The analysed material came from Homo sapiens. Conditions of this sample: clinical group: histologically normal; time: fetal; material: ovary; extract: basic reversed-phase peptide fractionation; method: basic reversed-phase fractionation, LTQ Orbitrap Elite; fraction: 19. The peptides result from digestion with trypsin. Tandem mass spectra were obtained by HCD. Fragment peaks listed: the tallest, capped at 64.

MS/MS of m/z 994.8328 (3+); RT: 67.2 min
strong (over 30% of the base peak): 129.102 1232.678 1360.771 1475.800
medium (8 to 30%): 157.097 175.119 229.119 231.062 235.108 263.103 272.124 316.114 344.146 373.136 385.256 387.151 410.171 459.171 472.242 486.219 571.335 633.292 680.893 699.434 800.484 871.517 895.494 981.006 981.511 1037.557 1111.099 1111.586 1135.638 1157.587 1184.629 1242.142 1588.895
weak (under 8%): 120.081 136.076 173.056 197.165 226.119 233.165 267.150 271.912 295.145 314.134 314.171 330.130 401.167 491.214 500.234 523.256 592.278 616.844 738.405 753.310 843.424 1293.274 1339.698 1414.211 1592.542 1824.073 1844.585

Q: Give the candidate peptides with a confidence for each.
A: GVDDLDFFIGDEAIDKPTYATKWPIR 99%

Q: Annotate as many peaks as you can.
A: 1232.678 -> y10 | 129.102 -> a2 | 1475.800 -> y12 | 1360.771 -> y11 | 385.256 -> y3 | 157.097 -> b2 | 373.136 -> internal-GDEA | 981.511 -> y17 2+ isotope | 387.151 -> b4 | 459.171 -> internal-DDLD | 1037.557 -> y18 2+ | 1242.142 -> y21 2+ | 410.171 -> internal-DFF | 571.335 -> y4 | 981.006 -> y17 2+ | 344.146 -> internal-DDL | 175.119 -> y1 | 472.242 -> a5 | 871.517 -> y7 | 229.119 -> internal-DL | 272.124 -> b3 | 263.103 -> internal-DF | 680.893 -> y11 2+ | 1111.099 -> y19 2+ | 231.062 -> internal-DD | 699.434 -> y5 | 316.114 -> internal-DEA | 1588.895 -> y13 | 235.108 -> internal-YA | 800.484 -> y6 | 1135.638 -> y9 | 1184.629 -> y20 2+ | 120.081 -> imm F | 267.150 -> internal-FF-CO | 738.405 -> y12 2+ | 173.056 -> internal-GD | 295.145 -> internal-FF | 314.171 -> internal-EAI | 616.844 -> y10 2+ | 330.130 -> internal-VDD | 136.076 -> imm Y | 523.256 -> internal-LDFF | 500.234 -> b5 | 491.214 -> internal-DLDF

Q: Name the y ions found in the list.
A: y1, y3, y4, y5, y6, y7, y9, y10, y11, y12, y13, y17, y18, y19, y20 and y21.

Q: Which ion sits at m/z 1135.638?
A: m/z 1135.638: y9, the last 9 residues (TYATKWPIR), charge 1+.